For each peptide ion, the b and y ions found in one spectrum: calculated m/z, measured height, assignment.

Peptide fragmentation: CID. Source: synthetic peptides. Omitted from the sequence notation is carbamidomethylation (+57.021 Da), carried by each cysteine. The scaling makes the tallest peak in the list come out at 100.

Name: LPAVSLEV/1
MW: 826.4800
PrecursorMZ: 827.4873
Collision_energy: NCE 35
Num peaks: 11
247.129 1 y2
282.181 6 b3
360.213 1 y3
381.250 17 b4
447.245 4 y4
468.282 23 b5
546.313 8 y5
581.366 44 b6
617.350 2 y6
710.408 100 b7
714.403 13 y7

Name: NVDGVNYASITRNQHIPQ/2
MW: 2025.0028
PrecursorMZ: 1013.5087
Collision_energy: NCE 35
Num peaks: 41
329.146 1 b3
357.213 1 y3
386.167 1 b4
485.235 1 b5
494.272 1 y4
597.323 1 y10 2+
599.278 1 b6
622.331 1 y5
702.847 1 b13 2+
714.373 1 y12 2+
736.374 1 y6
762.342 1 b7
766.876 1 b14 2+
771.395 1 y13 2+
820.929 1 y14 2+
833.379 1 b8
835.406 32 b15 2+
849.440 9 y15 2+
891.948 100 b16 2+
892.475 100 y7
906.953 3 y16 2+
920.411 1 b9
940.474 6 b17 2+
956.487 1 y17 2+
993.522 2 y8
1033.495 1 b10
1106.607 1 y9
1134.543 1 b11
1193.639 1 y10
1264.676 1 y11
1290.644 1 b12
1404.687 1 b13
1427.739 1 y12
1532.745 2 b14
1541.782 1 y13
1640.850 1 y14
1669.804 1 b15
1697.872 1 y15
1782.888 9 b16
1812.899 1 y16
1879.941 1 b17

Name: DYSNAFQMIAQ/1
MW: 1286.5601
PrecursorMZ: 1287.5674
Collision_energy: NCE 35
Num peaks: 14
462.238 1 y4
480.173 1 b4
551.210 2 b5
590.297 5 y5
698.278 3 b6
737.365 3 y6
808.402 4 y7
826.337 7 b7
922.445 9 y8
957.377 28 b8
1009.477 4 y9
1070.461 100 b9
1141.498 73 b10
1172.541 1 y10

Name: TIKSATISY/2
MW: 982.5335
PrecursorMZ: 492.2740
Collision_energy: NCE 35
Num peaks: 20
182.081 42 y1
215.139 25 b2
251.155 6 b5 2+
269.113 87 y2
343.234 4 b3
358.221 2 b7 2+
382.197 7 y3
385.208 1 y7 2+
401.737 29 b8 2+
430.266 2 b4
441.750 1 y8 2+
483.245 52 y4
501.303 17 b5
554.282 1 y5
602.351 11 b6
641.314 10 y6
715.435 100 b7
769.409 90 y7
802.467 67 b8
882.493 1 y8

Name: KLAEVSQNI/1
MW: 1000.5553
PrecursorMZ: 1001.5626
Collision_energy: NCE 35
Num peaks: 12
313.223 5 b3
374.203 1 y3
442.266 16 b4
461.235 8 y4
541.334 97 b5
560.304 6 y5
628.366 33 b6
689.346 6 y6
756.425 96 b7
760.384 12 y7
870.468 100 b8
873.468 12 y8

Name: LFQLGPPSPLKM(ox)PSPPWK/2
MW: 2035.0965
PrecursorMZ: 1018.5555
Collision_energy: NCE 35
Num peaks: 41
333.192 2 y2
389.218 13 b3
430.245 9 y3
502.302 4 b4
527.298 83 y4
550.302 1 y9 2+
559.324 10 b5
598.828 8 y10 2+
614.330 4 y5
642.344 3 y11 2+
656.377 3 b6
663.368 7 b12 2+
711.382 31 y6
739.397 100 y13 2+
753.429 2 b7
755.410 2 b14 2+
767.908 30 y14 2+
803.937 4 b15 2+
824.450 41 y15 2+
840.461 19 b8
852.463 3 b16 2+
858.418 16 y7
888.479 14 y16 2+
937.514 11 b9
945.503 39 b17 2+
962.013 7 y17 2+
1050.598 12 b10
1099.597 3 y9
1178.693 15 b11
1196.650 31 y10
1283.682 7 y11
1325.729 19 b12
1380.734 18 y12
1422.781 4 b13
1477.787 55 y13
1509.813 62 b14
1534.809 32 y14
1606.866 1 b15
1647.893 5 y15
1775.951 1 y16
1889.998 1 b17

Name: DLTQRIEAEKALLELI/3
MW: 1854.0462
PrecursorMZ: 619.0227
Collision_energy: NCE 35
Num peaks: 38
229.118 1 b2
245.186 9 y2
330.166 1 b3
364.208 1 b6 2+
374.229 3 y3
400.268 1 y7 2+
428.730 1 b7 2+
458.225 1 b4
464.248 2 b8 2+
464.789 2 y8 2+
487.313 8 y4
500.308 1 y9 2+
564.829 1 y10 2+
592.817 2 b10 2+
600.397 5 y5
628.336 2 b11 2+
671.434 1 y6
684.878 32 b12 2+
699.422 2 y12 2+
727.410 1 b6
741.420 24 b13 2+
763.451 2 y13 2+
799.529 1 y7
805.941 90 b14 2+
813.975 8 y14 2+
856.452 3 b7
862.483 100 b15 2+
870.517 1 y15 2+
927.489 3 b8
928.571 2 y8
999.608 1 y9
1056.532 6 b9
1128.651 1 y10
1184.627 1 b10
1255.664 1 b11
1368.748 1 b12
1397.836 1 y12
1481.832 1 b13

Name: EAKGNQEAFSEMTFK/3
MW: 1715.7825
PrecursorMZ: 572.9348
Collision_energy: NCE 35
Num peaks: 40
198.118 1 y3 2+
201.087 1 b2
250.627 1 b5 2+
263.638 1 y4 2+
294.181 10 y2
328.160 1 y5 2+
329.182 5 b3
371.676 13 y6 2+
379.177 12 b7 2+
386.203 1 b4
395.229 14 y3
414.696 29 b8 2+
445.210 60 y7 2+
480.728 15 y8 2+
488.230 21 b9 2+
500.246 7 b5
526.269 17 y4
531.746 14 b10 2+
545.250 9 y9 2+
596.267 8 b11 2+
609.279 2 y10 2+
628.305 4 b6
655.312 27 y5
661.788 10 b12 2+
666.300 1 y11 2+
694.811 5 y12 2+
712.312 9 b13 2+
742.344 88 y6
757.348 7 b7
758.859 5 y13 2+
785.846 5 b14 2+
794.377 4 y14 2+
828.385 14 b8
889.412 100 y7
960.450 34 y8
975.453 1 b9
1062.485 1 b10
1089.492 2 y9
1191.528 1 b11
1388.615 1 y12

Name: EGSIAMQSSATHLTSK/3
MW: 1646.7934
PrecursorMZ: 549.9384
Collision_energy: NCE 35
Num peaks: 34
168.100 1 y3 2+
187.071 1 b2
234.145 1 y2
274.103 1 b3
293.171 1 y5 2+
335.193 1 y3
343.695 1 y6 2+
379.214 1 y7 2+
387.187 1 b4
422.730 2 y8 2+
448.277 1 y4
458.225 1 b5
466.246 11 y9 2+
530.275 24 y10 2+
585.336 1 y5
589.265 1 b6
595.795 92 y11 2+
631.314 100 y12 2+
657.311 1 b13 2+
686.383 1 y6
687.856 4 y13 2+
707.835 1 b14 2+
717.324 1 b7
731.372 4 y14 2+
751.351 1 b15 2+
757.420 1 y7
759.883 1 y15 2+
804.356 1 b8
844.452 1 y8
891.388 1 b9
931.484 1 y9
962.425 1 b10
1059.543 1 y10
1063.472 1 b11